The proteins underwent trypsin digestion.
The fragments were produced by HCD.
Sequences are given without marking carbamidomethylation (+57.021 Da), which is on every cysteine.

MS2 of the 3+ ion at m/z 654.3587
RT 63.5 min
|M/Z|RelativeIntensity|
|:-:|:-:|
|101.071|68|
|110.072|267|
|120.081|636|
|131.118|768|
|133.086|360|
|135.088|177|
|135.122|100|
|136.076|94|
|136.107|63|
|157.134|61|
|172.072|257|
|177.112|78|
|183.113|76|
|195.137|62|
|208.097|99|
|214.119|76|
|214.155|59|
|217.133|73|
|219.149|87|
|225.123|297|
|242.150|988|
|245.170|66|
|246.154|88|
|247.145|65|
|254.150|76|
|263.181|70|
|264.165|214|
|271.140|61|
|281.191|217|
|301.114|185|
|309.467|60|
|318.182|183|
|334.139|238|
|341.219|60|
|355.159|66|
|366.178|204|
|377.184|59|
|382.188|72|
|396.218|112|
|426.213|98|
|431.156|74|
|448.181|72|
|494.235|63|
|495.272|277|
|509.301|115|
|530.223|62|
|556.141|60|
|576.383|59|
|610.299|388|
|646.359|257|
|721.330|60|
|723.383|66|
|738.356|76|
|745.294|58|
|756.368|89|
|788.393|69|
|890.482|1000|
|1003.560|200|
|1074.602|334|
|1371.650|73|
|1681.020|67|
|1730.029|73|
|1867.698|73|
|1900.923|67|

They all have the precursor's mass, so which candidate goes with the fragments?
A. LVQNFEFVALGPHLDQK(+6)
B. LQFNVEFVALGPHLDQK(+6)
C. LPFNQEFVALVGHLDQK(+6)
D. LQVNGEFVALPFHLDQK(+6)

The peptide is LQVNGEFVALPFHLDQK(+6) (D).

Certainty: 99%
Identified fragments: 281.191 is y2; 396.218 is y3; 509.301 is y4; 646.359 is y5; 890.482 is y7; 1003.560 is y8; 1074.602 is y9; 242.150 is b2; 341.219 is b3; 788.393 is b7; 135.122 is y1-H2O; 136.107 is y1-NH3; 263.181 is y2-H2O; 264.165 is y2-NH3; 225.123 is b2-NH3; 214.155 is a2; 172.072 is internal NG; 214.119 is internal VN; 219.149 is internal FV-CO; 247.145 is internal FV; 271.140 is internal VNG; 301.114 is internal NGE; 318.182 is internal FVA; 334.139 is internal GEF; 366.178 is internal HLD; 382.188 is internal PFH; 448.181 is internal NGEF; 494.235 is internal HLDQ; 495.272 is internal LPFH; 610.299 is internal PFHLD; 738.356 is internal PFHLDQ; 101.071 is Imm-Q; 110.072 is Imm-H; 120.081 is Imm-F